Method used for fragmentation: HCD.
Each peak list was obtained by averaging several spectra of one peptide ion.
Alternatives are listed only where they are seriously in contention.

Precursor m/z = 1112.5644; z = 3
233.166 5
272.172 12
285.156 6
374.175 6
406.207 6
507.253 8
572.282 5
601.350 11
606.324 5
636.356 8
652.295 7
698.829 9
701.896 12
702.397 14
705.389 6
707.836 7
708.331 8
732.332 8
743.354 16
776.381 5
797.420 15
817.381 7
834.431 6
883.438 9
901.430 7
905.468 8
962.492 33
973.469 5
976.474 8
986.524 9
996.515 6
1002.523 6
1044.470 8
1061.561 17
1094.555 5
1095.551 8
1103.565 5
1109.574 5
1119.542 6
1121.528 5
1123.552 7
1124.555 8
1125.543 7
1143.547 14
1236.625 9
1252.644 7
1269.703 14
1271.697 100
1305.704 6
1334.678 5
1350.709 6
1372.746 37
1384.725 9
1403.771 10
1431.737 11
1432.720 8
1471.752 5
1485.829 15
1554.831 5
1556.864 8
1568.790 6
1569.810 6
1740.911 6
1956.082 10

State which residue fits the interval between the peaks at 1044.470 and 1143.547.
That is a gap of 99.077, so it matches valine (V) (residue mass 99.068).

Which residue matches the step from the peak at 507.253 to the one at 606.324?
A residue mass of 99.068, that of valine (V), matches the observed gap of 99.071.

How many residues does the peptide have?
A total of 34 residues.

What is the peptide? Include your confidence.
TVGISC(cam)NPGSAVSTTAEFAITPIVGAEVVTGSSR
Match confidence: 99%

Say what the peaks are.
[(406.207, "y4+"), (507.253, "y5+"), (606.324, "y6+"), (705.389, "y7+"), (834.431, "y8+"), (905.468, "y9+"), (962.492, "y10+"), (1061.561, "y11+"), (1271.697, "y13+"), (636.356, "y13++"), (1372.746, "y14+"), (1485.829, "y15+"), (1556.864, "y16+"), (732.332, "b7+"), (1044.470, "b11+"), (1143.547, "b12+"), (1350.709, "y28-H2O++"), (1125.543, "b12-H2O+")]

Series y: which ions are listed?
y4, y5, y6, y7, y8, y9, y10, y11, y13, y14, y15 and y16.

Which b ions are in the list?
b7, b11 and b12.

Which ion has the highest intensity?
Peak at m/z 1271.697, assigned y13+: the last 13 residues (PIVGAEVVTGSSR), charge 1+.

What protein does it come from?
N-acetylmuramic acid 6-phosphate etherase (murQ, P76535), residues 161 to 194.